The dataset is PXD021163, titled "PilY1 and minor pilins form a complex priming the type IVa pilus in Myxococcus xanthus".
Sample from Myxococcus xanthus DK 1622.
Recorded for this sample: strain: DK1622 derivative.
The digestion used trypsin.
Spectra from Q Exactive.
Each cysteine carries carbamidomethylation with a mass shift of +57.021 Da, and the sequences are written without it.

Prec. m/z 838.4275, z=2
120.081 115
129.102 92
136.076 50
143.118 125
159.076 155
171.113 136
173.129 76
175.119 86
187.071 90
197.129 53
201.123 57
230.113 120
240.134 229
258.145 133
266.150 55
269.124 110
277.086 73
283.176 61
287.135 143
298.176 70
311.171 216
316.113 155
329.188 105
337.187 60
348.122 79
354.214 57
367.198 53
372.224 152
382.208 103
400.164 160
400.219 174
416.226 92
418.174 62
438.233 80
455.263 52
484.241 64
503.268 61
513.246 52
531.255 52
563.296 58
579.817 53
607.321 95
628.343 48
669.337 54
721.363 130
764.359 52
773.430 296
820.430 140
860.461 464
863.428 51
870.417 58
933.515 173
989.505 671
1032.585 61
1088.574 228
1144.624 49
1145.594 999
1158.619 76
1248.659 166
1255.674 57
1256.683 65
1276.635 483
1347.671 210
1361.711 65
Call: GLSAAMGVESPLFSGPR (prob. 0.99)
Mods: none
Molecular formula: C73H118N20O23S
Calculated mass: 1674.8399 Da
Bonds covered: 12 of 16
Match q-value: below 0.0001
From protein: arsenite-transporting ATPase (MXAN_4294, Q1D4F4)
Residues: 43-59
Measured neutral mass: 1674.840 Da
Residues the ladder does not order: G1-L2, P11-L12, G15-P16
Peaks accounted for: F immonium = 120.081, a2 = 143.118, int(SA) = 159.076, b2 = 171.113, int(LS-CO) = 173.129, y1 = 175.119, int(LS) = 201.123, int(SAA) = 230.113, b3-H2O = 240.134, b3 = 258.145, int(SPL) = 298.176, b4-H2O = 311.171, a5 = 372.224, b5-H2O = 382.208, b5 = 400.219, y4 = 416.226, a6 = 503.268, b6-H2O = 513.246, b6 = 531.255, y5 = 563.296, b8-H2O = 669.337, y7 = 773.430, y8 = 860.461, y9 = 989.505, y10 = 1088.574, y11 = 1145.594, y12 = 1276.635, b14 = 1347.671